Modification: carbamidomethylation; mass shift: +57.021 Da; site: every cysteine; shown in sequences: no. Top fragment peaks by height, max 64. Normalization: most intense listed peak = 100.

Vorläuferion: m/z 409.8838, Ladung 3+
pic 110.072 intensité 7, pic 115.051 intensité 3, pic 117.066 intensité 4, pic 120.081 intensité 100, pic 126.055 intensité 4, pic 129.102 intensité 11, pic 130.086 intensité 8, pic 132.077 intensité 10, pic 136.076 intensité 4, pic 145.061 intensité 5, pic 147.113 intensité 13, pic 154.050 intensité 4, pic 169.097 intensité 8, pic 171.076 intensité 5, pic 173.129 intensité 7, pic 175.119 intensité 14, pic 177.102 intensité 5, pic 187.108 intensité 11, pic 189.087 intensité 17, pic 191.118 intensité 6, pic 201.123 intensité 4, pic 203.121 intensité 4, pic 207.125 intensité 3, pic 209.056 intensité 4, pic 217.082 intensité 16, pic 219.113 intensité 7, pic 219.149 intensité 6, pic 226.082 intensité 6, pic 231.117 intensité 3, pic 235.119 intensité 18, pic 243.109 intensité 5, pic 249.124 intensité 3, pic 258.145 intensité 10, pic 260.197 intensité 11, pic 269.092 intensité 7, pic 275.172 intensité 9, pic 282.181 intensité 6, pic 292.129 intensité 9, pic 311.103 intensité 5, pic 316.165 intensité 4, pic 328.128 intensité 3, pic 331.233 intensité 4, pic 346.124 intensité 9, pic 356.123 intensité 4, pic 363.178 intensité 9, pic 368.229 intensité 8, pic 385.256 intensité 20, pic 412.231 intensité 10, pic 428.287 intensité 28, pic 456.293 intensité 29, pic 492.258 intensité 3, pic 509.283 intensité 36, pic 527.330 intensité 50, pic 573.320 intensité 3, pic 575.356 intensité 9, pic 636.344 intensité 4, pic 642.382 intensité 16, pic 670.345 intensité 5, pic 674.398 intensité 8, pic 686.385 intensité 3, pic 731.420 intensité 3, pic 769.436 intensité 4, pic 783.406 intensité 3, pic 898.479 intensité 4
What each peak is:
- 147.113: y_1
- 275.172: y_2
- 412.231: y_3
- 509.283: y_4
- 769.436: y_6
- 898.479: y_7
- 201.123: b_2
- 129.102: y_1-H2O
- 130.086: y_1-NH3
- 258.145: y_2-NH3
- 492.258: y_4-NH3
- 173.129: a_2
- 346.124: int(SEE)
- 363.178: int(PHQ)
- 110.072: Imm-H
- 120.081: Imm-F
Possible sequences: {"LSEEFLPHQK": "high, 99%"}
Chemical formula: C56H86N14O17; Calculated monoisotopic mass: 1226.6295 Da; Error: +0.0 ppm; Cleavages seen: 7 of 9; Observed mass: 1226.630 Da; Order not fixed by the main ion series: L1-S2, F5-L6

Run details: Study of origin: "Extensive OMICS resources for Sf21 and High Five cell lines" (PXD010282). Species in the dataset: Spodoptera frugiperda and Trichoplusia ni. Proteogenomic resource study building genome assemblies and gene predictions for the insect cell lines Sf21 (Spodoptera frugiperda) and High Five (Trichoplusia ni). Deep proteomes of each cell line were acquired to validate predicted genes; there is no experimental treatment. Conditions of this sample: strain: Sf21; material: cells; extract: tryptic peptides, high pH reversed-phase prefractionated; method: MaxQuant Andromeda peak list, HCD FTMS. Digestion was done with trypsin. Multiply charged fragments may be listed at their singly charged m/z, since the data were charge-deconvoluted.